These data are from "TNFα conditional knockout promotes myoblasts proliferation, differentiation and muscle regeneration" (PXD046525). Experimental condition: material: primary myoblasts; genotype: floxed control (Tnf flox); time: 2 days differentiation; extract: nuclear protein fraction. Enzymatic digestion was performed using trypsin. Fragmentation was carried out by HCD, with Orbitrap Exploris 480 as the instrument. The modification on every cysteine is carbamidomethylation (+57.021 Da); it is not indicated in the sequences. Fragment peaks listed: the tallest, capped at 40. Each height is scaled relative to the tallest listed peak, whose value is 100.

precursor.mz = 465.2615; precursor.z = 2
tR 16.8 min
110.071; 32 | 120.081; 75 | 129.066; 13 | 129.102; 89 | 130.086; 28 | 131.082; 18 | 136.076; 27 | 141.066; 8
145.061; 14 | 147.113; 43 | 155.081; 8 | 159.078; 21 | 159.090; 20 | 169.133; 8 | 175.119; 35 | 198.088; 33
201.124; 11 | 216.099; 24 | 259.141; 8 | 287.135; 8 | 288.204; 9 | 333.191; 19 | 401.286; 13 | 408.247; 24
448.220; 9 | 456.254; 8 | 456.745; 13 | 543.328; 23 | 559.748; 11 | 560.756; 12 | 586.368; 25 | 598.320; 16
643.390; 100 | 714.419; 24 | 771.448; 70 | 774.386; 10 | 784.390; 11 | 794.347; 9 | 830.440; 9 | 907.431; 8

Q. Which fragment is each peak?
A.
175.119  y1 +R
288.204  y2 +L
401.286  y3 +L
586.368  y5 +GQ
643.390  y6 +G
771.448  y8 +GA
159.078  b2 +AS
216.099  b3 +G
287.135  b4 +A
141.066  b2-H2O
198.088  b3-H2O
131.082  a2
259.141  a4
456.254  parent-H2O(2+)
456.745  parent-NH3(2+)
129.066  internal GA
145.061  internal SG

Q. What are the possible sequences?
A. ASGAGGQLLR (99%)

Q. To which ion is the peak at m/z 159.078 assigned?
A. The identity of the m/z 159.078 peak is b2: the first 2 residues (AS), charge 1+.